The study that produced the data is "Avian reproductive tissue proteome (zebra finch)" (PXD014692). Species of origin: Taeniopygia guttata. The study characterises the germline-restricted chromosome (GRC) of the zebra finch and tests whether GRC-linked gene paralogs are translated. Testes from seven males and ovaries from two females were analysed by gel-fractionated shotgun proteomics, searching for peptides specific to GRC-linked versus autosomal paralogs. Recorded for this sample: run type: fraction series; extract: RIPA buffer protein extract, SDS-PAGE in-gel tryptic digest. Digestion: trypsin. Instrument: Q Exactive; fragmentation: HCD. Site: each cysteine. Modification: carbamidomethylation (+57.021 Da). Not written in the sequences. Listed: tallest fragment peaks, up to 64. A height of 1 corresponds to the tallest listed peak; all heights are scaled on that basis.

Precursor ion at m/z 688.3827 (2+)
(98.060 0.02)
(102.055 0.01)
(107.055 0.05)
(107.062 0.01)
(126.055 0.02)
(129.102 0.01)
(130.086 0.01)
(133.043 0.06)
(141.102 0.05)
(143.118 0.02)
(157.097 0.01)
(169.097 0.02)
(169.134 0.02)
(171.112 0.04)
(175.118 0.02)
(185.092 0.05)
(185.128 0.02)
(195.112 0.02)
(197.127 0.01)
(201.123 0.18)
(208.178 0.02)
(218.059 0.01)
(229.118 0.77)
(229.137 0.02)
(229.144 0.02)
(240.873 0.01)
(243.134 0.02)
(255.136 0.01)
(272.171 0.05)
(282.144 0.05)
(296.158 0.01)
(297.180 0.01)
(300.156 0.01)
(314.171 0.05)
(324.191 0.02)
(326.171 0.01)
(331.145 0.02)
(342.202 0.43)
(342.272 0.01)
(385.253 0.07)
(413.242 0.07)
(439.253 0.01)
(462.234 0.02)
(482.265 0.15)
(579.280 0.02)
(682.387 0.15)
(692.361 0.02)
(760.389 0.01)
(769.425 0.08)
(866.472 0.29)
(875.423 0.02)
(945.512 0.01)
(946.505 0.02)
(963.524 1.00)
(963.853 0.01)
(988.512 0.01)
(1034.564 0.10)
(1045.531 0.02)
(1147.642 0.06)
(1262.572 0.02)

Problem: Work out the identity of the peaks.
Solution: [(175.118, "y1 +R"), (272.171, "y2 +P"), (385.253, "y3 +I"), (682.387, "y6 +PAE"), (769.425, "y7 +S"), (866.472, "y8 +P"), (963.524, "y9 +P"), (482.265, "y9^2+"), (1034.564, "y10 +A"), (1147.642, "y11 +L"), (229.118, "b2 +VE"), (342.202, "b3 +L"), (413.242, "b4 +A"), (945.512, "y9-18"), (946.505, "y9-17"), (324.191, "b3-18"), (201.123, "a2"), (141.102, "internal AP-28"), (157.097, "internal PS-28"), (169.097, "internal AP"), (185.092, "internal PS"), (185.128, "internal LA"), (195.112, "internal PP"), (243.134, "internal EL"), (282.144, "internal PPS"), (296.158, "internal ELA-18"), (314.171, "internal ELA"), (579.280, "internal PPSPAE"), (102.055, "imm(E)")]

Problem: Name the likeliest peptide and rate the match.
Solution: VELAPPSPAEIPR [secure, 99%]